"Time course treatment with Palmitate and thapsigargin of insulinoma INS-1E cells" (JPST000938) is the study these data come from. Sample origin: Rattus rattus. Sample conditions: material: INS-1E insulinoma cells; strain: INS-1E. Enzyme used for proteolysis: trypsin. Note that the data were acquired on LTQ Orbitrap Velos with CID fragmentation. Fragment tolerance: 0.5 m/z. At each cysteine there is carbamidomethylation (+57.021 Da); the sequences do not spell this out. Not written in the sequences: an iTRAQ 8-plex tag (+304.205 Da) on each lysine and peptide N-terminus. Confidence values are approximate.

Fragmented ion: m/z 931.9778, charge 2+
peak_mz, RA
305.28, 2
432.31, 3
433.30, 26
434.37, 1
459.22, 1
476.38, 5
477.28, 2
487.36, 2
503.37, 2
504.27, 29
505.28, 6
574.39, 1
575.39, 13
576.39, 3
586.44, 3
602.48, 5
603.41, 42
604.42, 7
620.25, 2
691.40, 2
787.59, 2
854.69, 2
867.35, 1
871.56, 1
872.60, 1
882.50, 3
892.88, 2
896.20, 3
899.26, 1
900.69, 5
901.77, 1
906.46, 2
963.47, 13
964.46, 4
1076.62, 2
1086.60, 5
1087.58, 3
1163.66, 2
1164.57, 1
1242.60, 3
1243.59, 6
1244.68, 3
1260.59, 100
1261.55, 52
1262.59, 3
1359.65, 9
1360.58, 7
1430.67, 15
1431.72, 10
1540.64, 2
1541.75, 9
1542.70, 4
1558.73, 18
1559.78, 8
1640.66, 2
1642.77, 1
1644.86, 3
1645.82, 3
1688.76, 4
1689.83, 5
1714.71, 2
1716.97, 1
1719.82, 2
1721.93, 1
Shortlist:
1) QAVPSIGSQANSEDR, probability 98%
Formula: C69[13C]7H127N24[15N]O29 | Theoretical neutral mass: 1861.9437 Da | Matched intensity: 78% | Backbone bonds with an ion: 10 of 14 | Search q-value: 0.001 | Neutral mass: 1861.941 Da
Assigned peaks: y5 = 620.25; y6 = 691.40; y8 = 906.46; y9 = 963.47; y10 = 1076.62; y11 = 1163.66; y12 = 1260.59; y13 = 1359.65; y14 = 1430.67; b1 = 433.30; b2 = 504.27; b3 = 603.41; b5 = 787.59; b6 = 900.69; b14 = 1688.76; y12-H2O = 1242.60; b3-NH3 = 586.44; b6-H2O = 882.50; a2 = 476.38; a3 = 575.39; b1 M+1 = 434.37; b2 M+1 = 505.28; b3 M+1 = 604.42; b6 M+1 = 901.77; y9 M+1 = 964.46; y11 M+1 = 1164.57; y12 M+1 = 1261.55; y13 M+1 = 1360.58; y14 M+1 = 1431.72; b14 M+1 = 1689.83